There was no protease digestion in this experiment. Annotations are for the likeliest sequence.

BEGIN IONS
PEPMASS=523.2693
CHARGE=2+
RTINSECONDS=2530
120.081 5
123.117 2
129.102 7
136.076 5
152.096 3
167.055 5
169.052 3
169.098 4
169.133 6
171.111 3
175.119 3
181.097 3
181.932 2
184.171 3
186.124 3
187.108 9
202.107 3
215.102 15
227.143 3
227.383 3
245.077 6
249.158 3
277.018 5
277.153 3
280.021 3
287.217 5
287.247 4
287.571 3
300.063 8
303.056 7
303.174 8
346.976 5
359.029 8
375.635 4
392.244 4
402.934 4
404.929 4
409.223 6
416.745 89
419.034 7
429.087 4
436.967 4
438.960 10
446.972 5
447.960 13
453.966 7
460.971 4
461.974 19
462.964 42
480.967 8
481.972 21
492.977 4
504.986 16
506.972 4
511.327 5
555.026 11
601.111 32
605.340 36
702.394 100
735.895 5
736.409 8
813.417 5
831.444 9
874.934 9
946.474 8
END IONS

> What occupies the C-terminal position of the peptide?
Arginine [R].

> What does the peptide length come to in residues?
It contains 9 residues.

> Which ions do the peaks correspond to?
120.08 [imm(F)], 175.12 [y1], 187.11 [a2], 215.10 [b2], 303.17 [y5++], 409.22 [y3], 605.34 [y5], 702.39 [y6], 813.42 [y7-H2O], 831.44 [y7], 946.47 [y8]

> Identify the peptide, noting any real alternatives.
* VDEPPVFSR - confident

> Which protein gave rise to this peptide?
Cadherin-10 (CDH10, Q9Y6N8), residues 378 to 386.

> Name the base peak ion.
m/z 702.394 corresponds to y6, i.e. the last 6 residues (PPVFSR), charge 1+.

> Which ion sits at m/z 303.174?
It is y5++ at m/z 303.174: the last 5 residues (PVFSR), charge 2+.